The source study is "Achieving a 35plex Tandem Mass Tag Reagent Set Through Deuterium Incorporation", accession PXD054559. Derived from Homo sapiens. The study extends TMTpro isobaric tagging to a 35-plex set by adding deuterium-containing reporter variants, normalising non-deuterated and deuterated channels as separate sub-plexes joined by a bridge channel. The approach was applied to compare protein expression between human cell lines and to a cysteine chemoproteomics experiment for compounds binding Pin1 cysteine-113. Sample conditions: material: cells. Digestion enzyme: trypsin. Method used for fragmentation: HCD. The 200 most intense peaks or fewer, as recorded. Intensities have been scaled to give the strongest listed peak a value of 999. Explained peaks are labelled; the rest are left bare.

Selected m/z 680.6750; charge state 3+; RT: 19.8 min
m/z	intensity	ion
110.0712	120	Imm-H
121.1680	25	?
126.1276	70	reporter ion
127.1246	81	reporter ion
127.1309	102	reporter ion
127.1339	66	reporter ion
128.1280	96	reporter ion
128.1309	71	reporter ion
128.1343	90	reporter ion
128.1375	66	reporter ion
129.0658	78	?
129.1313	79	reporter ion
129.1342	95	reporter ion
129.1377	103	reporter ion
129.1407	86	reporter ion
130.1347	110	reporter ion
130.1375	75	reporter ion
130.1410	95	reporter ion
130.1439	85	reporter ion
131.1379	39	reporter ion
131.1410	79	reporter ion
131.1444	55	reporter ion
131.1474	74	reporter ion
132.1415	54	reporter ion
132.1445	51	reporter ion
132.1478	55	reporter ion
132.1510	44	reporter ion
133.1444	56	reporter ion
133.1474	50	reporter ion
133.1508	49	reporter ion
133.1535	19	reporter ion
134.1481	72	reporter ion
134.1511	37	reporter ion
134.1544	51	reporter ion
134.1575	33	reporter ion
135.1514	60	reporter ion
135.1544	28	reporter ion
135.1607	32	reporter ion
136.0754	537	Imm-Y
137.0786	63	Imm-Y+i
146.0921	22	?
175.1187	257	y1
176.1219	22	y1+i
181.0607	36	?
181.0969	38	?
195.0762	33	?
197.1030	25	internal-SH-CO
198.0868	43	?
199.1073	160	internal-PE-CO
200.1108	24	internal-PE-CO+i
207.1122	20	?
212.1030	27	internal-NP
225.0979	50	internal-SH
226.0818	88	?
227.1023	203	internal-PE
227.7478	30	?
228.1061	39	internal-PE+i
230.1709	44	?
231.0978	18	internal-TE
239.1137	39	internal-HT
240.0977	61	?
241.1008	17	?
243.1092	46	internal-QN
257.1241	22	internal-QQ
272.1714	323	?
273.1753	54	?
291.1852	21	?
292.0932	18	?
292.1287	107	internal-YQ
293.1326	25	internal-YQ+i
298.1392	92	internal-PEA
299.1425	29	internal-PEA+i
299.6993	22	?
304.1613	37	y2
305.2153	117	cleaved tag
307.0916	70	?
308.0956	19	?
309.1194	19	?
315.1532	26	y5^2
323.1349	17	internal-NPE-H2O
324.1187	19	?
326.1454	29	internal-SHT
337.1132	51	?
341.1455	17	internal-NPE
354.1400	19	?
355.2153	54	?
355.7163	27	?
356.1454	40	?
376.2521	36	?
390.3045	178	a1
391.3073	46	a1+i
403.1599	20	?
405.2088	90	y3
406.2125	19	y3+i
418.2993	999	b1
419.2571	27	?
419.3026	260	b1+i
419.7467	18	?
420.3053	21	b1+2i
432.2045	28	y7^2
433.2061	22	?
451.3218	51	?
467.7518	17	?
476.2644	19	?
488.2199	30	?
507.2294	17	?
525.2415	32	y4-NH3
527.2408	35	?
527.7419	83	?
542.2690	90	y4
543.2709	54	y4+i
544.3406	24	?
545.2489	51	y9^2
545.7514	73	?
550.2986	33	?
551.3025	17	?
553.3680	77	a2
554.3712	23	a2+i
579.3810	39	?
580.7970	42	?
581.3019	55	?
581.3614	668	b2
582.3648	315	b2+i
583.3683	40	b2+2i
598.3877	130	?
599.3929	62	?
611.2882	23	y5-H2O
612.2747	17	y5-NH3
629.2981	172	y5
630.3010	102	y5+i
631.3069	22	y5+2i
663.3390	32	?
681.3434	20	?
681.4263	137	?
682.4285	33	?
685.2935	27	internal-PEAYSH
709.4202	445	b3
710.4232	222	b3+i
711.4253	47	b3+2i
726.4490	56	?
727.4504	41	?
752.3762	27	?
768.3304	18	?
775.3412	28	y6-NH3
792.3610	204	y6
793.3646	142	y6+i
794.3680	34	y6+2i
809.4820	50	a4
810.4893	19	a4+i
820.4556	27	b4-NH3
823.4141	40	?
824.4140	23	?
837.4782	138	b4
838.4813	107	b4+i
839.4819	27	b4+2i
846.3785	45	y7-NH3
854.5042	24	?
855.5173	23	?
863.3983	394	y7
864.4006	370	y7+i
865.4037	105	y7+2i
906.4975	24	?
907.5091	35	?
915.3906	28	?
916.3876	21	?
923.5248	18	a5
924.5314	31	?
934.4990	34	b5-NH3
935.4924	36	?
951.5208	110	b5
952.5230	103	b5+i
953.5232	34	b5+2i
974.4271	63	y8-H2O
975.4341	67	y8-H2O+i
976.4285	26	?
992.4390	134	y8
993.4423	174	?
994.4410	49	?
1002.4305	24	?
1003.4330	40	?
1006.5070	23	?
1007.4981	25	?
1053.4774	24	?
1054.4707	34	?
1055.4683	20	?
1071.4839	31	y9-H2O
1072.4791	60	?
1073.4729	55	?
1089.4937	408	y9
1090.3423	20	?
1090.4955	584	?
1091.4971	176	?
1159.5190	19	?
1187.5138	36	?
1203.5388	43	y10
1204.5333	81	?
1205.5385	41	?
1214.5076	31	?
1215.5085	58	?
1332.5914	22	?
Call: [TMTpro]-IYQQNPEAYSHTER
Probability correct: 99%
Alternative assignments: none found
Modifications: a TMTpro tag on the N-terminus
Elemental formula: C83[13C]7H135N23[15N]2O29
Monoisotopic mass: 2039.0033 Da
Intensity explained: 72%
Cleavages seen: 13 of 13
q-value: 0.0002
Species: Homo sapiens
Stretches of unproven order: none